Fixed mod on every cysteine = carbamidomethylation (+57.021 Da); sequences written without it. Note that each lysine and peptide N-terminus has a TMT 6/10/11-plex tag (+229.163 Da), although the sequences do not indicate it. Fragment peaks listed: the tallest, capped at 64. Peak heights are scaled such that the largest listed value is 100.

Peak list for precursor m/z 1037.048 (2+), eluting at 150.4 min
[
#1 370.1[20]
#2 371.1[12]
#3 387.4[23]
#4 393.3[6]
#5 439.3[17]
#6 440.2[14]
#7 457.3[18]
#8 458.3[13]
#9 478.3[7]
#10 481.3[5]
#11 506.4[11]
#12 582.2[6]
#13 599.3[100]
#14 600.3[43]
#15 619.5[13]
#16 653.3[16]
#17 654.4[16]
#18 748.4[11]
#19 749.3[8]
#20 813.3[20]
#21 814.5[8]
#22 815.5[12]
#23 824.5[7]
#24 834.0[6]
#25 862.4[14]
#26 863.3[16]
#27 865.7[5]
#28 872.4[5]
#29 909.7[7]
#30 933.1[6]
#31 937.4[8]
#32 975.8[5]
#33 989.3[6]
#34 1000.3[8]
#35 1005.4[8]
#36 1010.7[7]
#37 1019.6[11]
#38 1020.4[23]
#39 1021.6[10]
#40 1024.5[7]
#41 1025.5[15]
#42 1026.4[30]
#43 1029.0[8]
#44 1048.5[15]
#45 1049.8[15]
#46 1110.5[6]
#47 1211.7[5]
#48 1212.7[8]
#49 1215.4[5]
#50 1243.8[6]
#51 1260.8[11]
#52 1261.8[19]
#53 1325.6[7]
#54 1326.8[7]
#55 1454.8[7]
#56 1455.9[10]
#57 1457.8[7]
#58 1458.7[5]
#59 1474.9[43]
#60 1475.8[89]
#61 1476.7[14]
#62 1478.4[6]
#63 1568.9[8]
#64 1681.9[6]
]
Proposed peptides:
* YILENWPDVDPN(deam)VLR 95%
Modified residues: deamidation on N12
Formula: C93[13C]4H146N21[15N]O28
Explained intensity: 46%
Bond coverage: 9 of 14
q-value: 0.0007
From protein: Histone H1/5 (PAPYR_8707, A0ABQ8UA44)
Location: 80-94
Organism: Paratrimastix pyriformis
Precursor neutral mass: 2072.081 Da
Fragment ions: 387.4 [y3+]; 599.3 [y5+]; 813.3 [y7+]; 1025.5 [y9+]; 1211.7 [y10+]; 1325.6 [y11+]; 1454.8 [y12+]; 393.3 [b1+]; 506.4 [b2+]; 619.5 [b3+]; 748.4 [b4+]; 862.4 [b5+]; 1048.5 [b6+]; 1260.8 [b8+]; 1474.9 [b10+]; 370.1 [y3-NH3+]; 582.2 [y5-NH3+]; 1457.8 [b10-NH3+]; 478.3 [a2+]; 1020.4 [a6+]; 600.3 [y5+ isotope]; 1326.8 [y11+ isotope]; 1458.7 [b10-NH3+ isotope]

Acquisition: Sample origin: Paratrimastix pyriformis. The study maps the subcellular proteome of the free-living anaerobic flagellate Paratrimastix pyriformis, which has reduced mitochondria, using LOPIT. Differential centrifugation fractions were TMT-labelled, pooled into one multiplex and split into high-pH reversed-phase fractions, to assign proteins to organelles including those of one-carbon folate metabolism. Sample details: material: cells; tmt channels: differential centrifugation subcellular fractions (LOPIT). The sample was digested using trypsin. The measurements used Orbitrap Fusion as the mass spectrometer and CID for fragmentation. Fragment m/z values are accurate only to about 0.5.